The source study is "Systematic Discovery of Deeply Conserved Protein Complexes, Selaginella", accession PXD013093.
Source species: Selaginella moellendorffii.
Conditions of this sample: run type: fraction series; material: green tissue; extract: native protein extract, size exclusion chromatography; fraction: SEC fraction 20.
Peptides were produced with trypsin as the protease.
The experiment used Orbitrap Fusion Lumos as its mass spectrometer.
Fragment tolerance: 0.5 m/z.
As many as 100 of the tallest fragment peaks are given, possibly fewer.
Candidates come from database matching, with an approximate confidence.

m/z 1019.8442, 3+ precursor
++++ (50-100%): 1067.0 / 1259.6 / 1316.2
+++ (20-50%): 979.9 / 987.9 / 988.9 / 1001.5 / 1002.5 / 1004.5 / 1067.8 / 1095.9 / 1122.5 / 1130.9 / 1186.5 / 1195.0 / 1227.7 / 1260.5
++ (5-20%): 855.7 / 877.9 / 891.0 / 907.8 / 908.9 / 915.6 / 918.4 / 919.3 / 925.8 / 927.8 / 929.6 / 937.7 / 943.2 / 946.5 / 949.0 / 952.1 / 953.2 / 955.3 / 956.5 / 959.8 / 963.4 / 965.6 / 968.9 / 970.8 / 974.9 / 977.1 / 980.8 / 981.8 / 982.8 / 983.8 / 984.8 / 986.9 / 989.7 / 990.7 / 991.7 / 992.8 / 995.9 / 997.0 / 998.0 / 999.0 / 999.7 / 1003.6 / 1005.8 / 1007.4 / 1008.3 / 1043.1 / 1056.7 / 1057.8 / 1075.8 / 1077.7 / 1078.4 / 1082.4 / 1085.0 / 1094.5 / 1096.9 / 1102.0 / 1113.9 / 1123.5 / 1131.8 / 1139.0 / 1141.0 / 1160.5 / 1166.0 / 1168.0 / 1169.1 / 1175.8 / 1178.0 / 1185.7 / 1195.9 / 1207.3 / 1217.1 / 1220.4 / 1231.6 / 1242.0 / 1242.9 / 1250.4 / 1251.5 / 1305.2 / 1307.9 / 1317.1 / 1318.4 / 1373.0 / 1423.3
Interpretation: VLTILEQQGVDYETVN(+0.98)VLDEEHNSGVR, probability 50%; else VLTILEQQGVDYETVNVLDEEHN(+0.98)SGVR, probability 20%
Positional isomers that this scan does not fully resolve.
Precursor neutral mass: 3056.511 Da
Fragment matches (top candidate):
988.9	y17 2+
1067.0	y19 2+
1259.6	y22 2+
1316.2	y23 2+
1423.3	y25 2+
1130.9	y20 2+ or b20 2+
1195.0	y21 2+ or b21 2+